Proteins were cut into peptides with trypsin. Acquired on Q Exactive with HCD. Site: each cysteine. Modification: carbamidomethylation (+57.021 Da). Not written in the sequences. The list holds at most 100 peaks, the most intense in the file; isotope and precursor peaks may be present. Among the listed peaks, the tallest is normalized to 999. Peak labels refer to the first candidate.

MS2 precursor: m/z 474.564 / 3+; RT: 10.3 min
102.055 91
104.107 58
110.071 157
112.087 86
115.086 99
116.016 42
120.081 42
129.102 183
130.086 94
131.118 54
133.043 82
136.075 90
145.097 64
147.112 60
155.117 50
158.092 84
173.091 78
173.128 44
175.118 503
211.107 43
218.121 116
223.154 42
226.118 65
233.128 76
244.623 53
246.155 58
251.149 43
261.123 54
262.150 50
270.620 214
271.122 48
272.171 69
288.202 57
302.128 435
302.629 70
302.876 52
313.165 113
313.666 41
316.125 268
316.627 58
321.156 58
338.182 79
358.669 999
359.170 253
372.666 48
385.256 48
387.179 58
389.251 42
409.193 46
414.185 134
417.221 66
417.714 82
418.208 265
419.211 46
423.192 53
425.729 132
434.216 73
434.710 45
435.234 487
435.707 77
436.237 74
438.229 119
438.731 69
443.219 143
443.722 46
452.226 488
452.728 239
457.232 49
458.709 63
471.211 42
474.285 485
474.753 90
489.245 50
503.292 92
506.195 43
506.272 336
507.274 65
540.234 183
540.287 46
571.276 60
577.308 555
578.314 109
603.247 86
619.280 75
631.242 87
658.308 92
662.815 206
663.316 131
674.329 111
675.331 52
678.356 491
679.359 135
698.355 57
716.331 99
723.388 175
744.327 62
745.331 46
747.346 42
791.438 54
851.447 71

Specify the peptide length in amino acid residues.
Length: 12 residues.

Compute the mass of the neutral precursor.
It is 1420.670 Da, since (m/z − 1.00728) × 3 gives that value.

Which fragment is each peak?
175.118 y1 +R | 338.182 y2 +Y | 435.234 y3 +P | 218.121 y3²⁺ | 506.272 y4 +A | 577.308 y5 +A | 678.356 y6 +T | 791.438 y7 +I | 662.815 y11²⁺ | 471.211 b4 | 631.242 b5 +C | 316.125 b5²⁺ | 744.327 b6 +I | 372.666 b6²⁺ | 423.192 b7²⁺ +T | 458.709 b8²⁺ +A | 158.092 y1-NH3 | 321.156 y2-NH3 | 417.221 y3-H2O | 418.208 y3-NH3 | 489.245 y4-NH3 | 414.185 b7-H2O²⁺ | 443.219 a4 | 603.247 a5 | 716.331 a6 | 112.087 R-NH3 immonium | 133.043 C(cam) immonium | 136.075 Y immonium | 316.627 b5²⁺ 13C | 419.211 y3-NH3 13C | 436.237 y3 13C | 507.274 y4 13C | 578.314 y5 13C | 663.316 y11²⁺ 13C | 679.359 y6 13C | 745.331 b6 13C

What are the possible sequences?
{"PGRCCITAAPYR": 0.99}

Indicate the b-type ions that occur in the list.
b4, b5, b6, b7 and b8.

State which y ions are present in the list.
y1, y2, y3, y4, y5, y6, y7 and y11.